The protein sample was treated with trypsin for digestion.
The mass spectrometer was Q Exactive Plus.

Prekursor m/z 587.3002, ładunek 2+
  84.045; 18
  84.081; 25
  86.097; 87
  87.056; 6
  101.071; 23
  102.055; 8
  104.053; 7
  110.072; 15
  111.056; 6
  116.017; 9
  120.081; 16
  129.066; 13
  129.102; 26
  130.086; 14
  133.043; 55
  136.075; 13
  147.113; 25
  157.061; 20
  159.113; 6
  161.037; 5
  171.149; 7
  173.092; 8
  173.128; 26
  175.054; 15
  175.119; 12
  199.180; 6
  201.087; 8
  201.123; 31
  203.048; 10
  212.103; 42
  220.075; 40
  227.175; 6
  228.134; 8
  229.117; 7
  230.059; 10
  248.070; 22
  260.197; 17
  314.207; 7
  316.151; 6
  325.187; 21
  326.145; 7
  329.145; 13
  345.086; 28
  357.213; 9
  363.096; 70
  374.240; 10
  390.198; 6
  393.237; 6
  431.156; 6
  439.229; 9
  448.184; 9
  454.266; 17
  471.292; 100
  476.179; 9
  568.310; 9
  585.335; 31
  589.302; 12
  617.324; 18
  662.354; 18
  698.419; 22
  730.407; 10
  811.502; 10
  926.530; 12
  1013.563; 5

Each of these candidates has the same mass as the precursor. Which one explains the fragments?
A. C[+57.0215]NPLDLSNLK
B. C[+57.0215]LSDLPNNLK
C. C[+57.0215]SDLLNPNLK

Answer: C

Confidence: 99%
Assigned peaks: 147.113 y1, 260.197 y2, 374.240 y3, 471.292 y4, 585.335 y5, 698.419 y6, 811.502 y7, 926.530 y8, 1013.563 y9, 248.070 b2, 363.096 b3, 476.179 b4, 129.102 y1-H2O, 130.086 y1-NH3, 357.213 y3-NH3, 454.266 y4-NH3, 568.310 y5-NH3, 230.059 b2-H2O, 345.086 b3-H2O, 133.043 a1, 220.075 a2, 448.184 a4, 199.180 LL-CO internal, 201.123 DL-CO internal, 212.103 NP internal, 227.175 LL internal, 228.134 LN internal, 229.117 DL internal, 316.151 SDL internal, 325.187 LNP internal, 326.145 NPN internal, 439.229 LNPN internal, 84.081 imm. K-NH3, 86.097 imm. L/I, 87.056 imm. N